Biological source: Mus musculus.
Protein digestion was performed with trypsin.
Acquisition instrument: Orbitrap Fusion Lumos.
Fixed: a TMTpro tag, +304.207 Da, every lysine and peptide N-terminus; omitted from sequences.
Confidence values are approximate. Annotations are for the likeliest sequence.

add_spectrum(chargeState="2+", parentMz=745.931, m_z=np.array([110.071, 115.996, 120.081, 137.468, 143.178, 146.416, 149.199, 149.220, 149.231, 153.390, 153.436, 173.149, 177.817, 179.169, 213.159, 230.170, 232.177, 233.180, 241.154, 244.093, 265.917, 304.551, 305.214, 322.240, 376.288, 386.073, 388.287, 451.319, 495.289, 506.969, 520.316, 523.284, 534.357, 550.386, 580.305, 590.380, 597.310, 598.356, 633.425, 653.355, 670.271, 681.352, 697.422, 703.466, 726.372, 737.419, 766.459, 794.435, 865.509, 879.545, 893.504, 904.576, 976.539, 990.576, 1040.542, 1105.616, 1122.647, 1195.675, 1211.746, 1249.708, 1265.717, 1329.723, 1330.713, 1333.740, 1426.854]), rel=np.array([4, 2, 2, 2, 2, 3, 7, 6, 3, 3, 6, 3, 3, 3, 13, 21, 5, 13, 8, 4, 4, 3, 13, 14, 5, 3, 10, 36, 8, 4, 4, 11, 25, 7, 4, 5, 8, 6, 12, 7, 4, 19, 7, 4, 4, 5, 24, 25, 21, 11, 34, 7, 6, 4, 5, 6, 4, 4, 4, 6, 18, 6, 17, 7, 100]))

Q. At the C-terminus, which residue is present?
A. K, that is, lysine.

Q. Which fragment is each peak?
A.
  451.32 y1
  598.36 y2
  697.42 y3
  523.28 b1
  580.31 b2
  681.35 b3
  794.44 b4
  893.50 b5
  1040.54 b6
  534.36 y2-CH4SO
  633.43 y3-CH4SO
  904.58 y6-CH4SO
  976.54 b6-CH4SO
  495.29 a1
  653.36 a3
  865.51 a5
  737.42 precursor-NH3^2
  305.21 whole tag

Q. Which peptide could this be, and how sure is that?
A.
1) W(+31.99)GTLVM(+15.99)K | 0.90

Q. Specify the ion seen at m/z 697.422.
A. What appears at m/z 697.422 is y3, namely the last 3 residues (VMK), charge 1+.

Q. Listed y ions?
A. y1, y2 and y3.

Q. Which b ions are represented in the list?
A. b1, b2, b3, b4, b5 and b6.

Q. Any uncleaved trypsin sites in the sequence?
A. Zero missed sites.